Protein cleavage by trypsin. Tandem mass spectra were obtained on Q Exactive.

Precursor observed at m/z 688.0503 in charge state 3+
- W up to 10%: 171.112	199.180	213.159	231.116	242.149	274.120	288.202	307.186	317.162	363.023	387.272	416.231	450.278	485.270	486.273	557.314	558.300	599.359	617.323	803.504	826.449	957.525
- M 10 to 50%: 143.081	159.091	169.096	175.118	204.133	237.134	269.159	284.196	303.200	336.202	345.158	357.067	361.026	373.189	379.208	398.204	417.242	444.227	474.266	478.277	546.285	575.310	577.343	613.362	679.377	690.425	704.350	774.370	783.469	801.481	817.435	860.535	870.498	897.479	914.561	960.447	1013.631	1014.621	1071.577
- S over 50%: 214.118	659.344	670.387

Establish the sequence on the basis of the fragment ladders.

The precursor's neutral mass is 2061.129 Da, given m/z 688.0503 and charge 3+.

Stepping through the y ions from the C-terminus, beginning from water plus a proton (19.018):
y1 175.118: +156.100 = R
y2 288.202: +113.084 = L/I
y3 387.272: +99.070 = V
y5 613.362: +226.090 = a gap consistent with E + P
y6 670.387: +57.025 = G
y7 783.469: +113.082 = L/I
y8 870.498: +87.029 = S
y9 957.525: +87.027 = S
y(n) 1071.577: +114.052 = a mass that would fit N, or G + G
MH+ exceeds the last y ion by 990.56, corresponding to unidentified residues

With a proton (1.007) as the starting point, the b ladder from the N-terminus reads:
b2 242.149: +241.142 = a gap consistent with L/I + Q
b3 379.208: +137.059 = H
b4 478.277: +99.069 = V
b5 577.343: +99.066 = V
b6 690.425: +113.082 = L/I
b7 803.504: +113.079 = L/I
b8 860.535: +57.031 = G

The complement of y 1071.577 lies 131.03 from b 860.535: M

Sequence with mass gaps: <241.142>HVVLLGM<114.052>SSLG<226.090>VLR. Leu and Ile weigh the same, so both are written L.

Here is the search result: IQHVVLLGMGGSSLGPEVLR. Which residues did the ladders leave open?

- IQ: calculated 241.143, observed 241.142
- GG: calculated 114.043, observed 114.052
- PE: calculated 226.095, observed 226.090
Peptide mass: 2061.140 Da (calculated).

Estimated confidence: firm
Assigned peaks: 175.118 -> y1+; 288.202 -> y2+; 387.272 -> y3+; 613.362 -> y5+; 307.186 -> y5++; 670.387 -> y6+; 783.469 -> y7+; 870.498 -> y8+; 957.525 -> y9+; 1071.577 -> y11+; 242.149 -> b2+; 379.208 -> b3+; 478.277 -> b4+; 577.343 -> b5+; 690.425 -> b6+; 803.504 -> b7+; 860.535 -> b8+; 450.278 -> a4+; 284.196 -> int LLG; 336.202 -> int HVV